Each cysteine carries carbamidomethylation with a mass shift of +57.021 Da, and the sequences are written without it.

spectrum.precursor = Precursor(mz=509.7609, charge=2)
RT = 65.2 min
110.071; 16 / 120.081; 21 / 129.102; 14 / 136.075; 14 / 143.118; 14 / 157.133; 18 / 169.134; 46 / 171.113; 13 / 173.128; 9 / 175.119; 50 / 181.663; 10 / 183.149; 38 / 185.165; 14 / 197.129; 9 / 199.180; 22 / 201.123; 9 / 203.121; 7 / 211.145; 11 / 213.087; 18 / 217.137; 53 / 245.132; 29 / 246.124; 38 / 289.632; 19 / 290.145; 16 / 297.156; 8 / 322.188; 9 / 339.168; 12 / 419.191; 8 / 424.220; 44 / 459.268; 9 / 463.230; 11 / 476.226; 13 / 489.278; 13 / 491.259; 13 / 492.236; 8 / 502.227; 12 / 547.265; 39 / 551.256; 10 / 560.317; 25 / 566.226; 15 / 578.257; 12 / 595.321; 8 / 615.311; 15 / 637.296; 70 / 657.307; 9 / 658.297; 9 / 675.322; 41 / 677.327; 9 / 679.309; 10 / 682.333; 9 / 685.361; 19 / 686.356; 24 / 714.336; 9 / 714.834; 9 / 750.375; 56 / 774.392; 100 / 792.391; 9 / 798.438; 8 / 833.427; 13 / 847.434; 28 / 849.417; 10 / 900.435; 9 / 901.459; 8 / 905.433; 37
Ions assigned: y1 (175.119) | y2 (290.145) | y3 (476.226) | y4 (547.265) | y5 (675.322) | y6 (774.392) | y7 (905.433) | b2 (245.132) | y5-H2O (657.307) | y5-NH3 (658.297) | a2 (217.137)
ID: IMVQAWDR (0.99)
Mods: none; Molecular formula: C45H71N13O12S; Error: +0.6 ppm; Cleavages seen: 7 of 7; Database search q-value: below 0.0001; Stretches of unproven order: none

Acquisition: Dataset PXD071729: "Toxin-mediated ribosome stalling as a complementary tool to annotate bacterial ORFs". The biological material was derived from Mycobacterium tuberculosis H37Rv. The peptides result from digestion with trypsin. The instrument in this experiment was Orbitrap Eclipse.